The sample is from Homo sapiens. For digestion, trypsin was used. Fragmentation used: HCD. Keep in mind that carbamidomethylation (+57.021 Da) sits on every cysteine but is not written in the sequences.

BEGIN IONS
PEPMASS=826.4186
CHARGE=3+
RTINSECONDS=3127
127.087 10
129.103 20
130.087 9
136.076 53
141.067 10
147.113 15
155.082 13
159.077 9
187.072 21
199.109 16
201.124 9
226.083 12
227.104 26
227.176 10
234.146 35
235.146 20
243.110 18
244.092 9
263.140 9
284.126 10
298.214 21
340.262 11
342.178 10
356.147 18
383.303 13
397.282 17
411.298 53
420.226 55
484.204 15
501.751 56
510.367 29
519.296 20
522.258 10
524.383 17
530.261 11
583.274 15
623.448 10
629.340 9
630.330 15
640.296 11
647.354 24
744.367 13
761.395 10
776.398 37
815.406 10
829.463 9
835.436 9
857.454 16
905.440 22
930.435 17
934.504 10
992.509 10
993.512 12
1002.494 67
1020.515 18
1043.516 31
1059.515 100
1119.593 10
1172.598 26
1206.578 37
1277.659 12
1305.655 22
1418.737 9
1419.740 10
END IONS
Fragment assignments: 147.11 = y1 | 234.15 = y2 | 420.23 = y3 | 519.30 = y4 | 647.35 = y5 | 776.40 = y6 | 905.44 = y7 | 1002.49 = y8 | 501.75 = y8(2+) | 1059.52 = y9 | 530.26 = y9(2+) | 1172.60 = y10 | 187.07 = b2 | 244.09 = b3 | 815.41 = b9 | 930.44 = b10 | 1043.52 = b11 | 522.26 = b11(2+) | 1206.58 = b12 | 1305.66 = b13 | 1418.74 = b14 | 129.10 = y1-H2O | 130.09 = y1-NH3 | 629.34 = y5-H2O | 630.33 = y5-NH3 | 226.08 = b3-H2O | 1020.52 = b20-H2O(2+) | 159.08 = a2 | 1277.66 = a13 | 127.09 = int(GP-CO) | 155.08 = int(GP) | 199.11 = int(PE-CO) | 201.12 = int(SL) | 227.10 = int(PE) | 235.15 = int(YV-CO) | 263.14 = int(YV) | 284.13 = int(GPE) | 356.15 = int(PEE) | 484.20 = int(PEEQ) | 583.27 = int(PEEQV) | 136.08 = immonium Y | 1419.74 = b14 iso1
ID: GEGGASSLRDLYVLGPEEQVWSK
P(correct): 99%
Modified residues: none
Monoisotopic mass: 2476.2234 Da
Mass error: +4.3 ppm
Cleavages seen: 16 of 22
From protein: Kelch-like protein 34 (KLHL34, Q8N239)
Residues: 486-508
Order not shown by the fragments: G1-E2, G4-R9